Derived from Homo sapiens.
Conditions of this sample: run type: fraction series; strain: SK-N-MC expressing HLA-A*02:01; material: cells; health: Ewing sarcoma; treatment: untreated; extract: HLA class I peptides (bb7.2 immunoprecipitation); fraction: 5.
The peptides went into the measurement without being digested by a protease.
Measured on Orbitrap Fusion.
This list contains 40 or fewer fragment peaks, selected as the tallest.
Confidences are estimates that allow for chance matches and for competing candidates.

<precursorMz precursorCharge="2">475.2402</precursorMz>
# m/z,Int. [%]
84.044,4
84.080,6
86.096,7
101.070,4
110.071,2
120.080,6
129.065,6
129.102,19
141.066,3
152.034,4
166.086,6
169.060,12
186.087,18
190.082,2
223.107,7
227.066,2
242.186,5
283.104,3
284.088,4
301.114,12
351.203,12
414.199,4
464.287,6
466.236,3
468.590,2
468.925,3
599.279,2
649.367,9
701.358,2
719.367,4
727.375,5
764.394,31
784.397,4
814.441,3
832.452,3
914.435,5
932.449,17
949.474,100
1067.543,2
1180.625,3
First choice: GQDGQLKGF
Posterior probability: 99%
Lower-ranked matches: -
Calculated mass: 948.4665 Da; Intensity explained: 77%; Backbone bonds with an ion: 6 of 8; Protein: Ribonucleoprotein PTB-binding 1 (RAVER1, Q8IY67); Precursor neutral mass: 948.466 Da; Order not shown by the fragments: G1-Q2, G4-Q5
Marked peaks:
166.086  y1+
223.107  y2+
351.203  y3+
464.287  y4+
649.367  y6+
764.394  y7+
186.087  b2+
301.114  b3+
599.279  b6+
727.375  b7+
784.397  b8+
169.060  b2-NH3+
283.104  b3-H2O+
284.088  b3-NH3+
466.236  parent-H2O++
949.474  parent+
242.186  internal-LK
414.199  internal-DGQL
84.044  Imm-Q-NH3
84.080  Imm-K-NH3
86.096  Imm-L/I
101.070  Imm-Q
120.080  Imm-F